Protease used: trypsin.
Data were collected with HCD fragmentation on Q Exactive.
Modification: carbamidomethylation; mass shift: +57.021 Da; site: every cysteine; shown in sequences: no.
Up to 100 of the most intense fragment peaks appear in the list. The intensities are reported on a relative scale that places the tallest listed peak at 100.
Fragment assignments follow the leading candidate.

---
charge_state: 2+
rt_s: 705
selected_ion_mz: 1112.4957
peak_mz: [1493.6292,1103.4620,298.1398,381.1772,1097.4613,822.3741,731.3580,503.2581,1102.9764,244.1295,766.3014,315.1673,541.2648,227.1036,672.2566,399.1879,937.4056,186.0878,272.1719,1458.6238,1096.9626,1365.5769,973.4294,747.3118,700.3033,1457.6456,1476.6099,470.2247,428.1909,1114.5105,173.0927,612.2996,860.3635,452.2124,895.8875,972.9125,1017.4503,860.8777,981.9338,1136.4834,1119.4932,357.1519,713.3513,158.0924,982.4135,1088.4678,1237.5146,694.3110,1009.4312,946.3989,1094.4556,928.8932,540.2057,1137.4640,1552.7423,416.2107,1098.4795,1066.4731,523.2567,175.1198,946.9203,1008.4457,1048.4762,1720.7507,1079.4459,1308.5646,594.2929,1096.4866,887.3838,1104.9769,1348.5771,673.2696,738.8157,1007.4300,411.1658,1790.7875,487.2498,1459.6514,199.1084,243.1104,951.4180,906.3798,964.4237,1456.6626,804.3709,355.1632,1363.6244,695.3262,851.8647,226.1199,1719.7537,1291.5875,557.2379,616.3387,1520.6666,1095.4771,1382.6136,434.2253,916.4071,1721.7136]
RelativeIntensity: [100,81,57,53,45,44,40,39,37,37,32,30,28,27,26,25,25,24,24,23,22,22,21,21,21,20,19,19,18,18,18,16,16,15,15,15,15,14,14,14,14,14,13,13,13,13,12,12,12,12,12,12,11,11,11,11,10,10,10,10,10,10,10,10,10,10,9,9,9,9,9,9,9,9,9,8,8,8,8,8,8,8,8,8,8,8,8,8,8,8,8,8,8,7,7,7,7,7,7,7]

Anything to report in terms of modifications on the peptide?
No, nothing to report.

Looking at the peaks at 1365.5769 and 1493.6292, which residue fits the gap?
The interval measures 128.0523 and matches glutamine (Q), residue mass 128.0586.

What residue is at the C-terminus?
It is threonine (T).

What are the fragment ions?
y5 at 434.2253, y8 +PEA at 731.3580, y15 at 1552.7423, b2 +NA at 186.0878, b3 +G at 243.1104, b4 +N at 357.1519, b5 +A at 428.1909, b6 +E at 557.2379, b7 +D at 672.2566, b9 +PH at 906.3798, b10 +T at 1007.4300, b11 +E at 1136.4834, b12 +T at 1237.5146, b13 +Q at 1365.5769, b14 +Q at 1493.6292, b14^2 at 747.3118, b16 +PE at 1719.7537, b16^2 at 860.3635, b17 +A at 1790.7875, b17^2 at 895.8875, b18^2 +T at 946.3989, b19^2 +A at 981.9338, b20^2 +A at 1017.4503, y2-18 at 173.0927, y3-18 at 244.1295, y4-18 at 315.1673, y5-18 at 416.2107, y6-18 at 487.2498, y8-18 at 713.3513, b5-17 at 411.1658, b6-17 at 540.2057, b14-17 at 1476.6099, b14-17^2 at 738.8157, b16-17^2 at 851.8647, b17-17^2 at 887.3838, b18-18^2 at 937.4056, b19-18^2 at 972.9125, b19-17^2 at 973.4294, b20-18^2 at 1008.4457, a2 at 158.0924, internal-PEA at 298.1398, internal-QPE at 355.1632, internal-PEAT at 399.1879, internal-PEATA at 470.2247, internal-PEATAA at 541.2648, b16 iso1 at 1720.7507

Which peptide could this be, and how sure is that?
NAGNAEDPHTETQQPEATAAAT (near certain)

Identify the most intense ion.
m/z 1493.6292: b14, the first 14 residues (NAGNAEDPHTETQQ), charge 1+.

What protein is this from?
BAG family molecular chaperone regulator 3 (BAG3, O95817), residues 538 to 559.

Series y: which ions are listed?
y5, y8 and y15.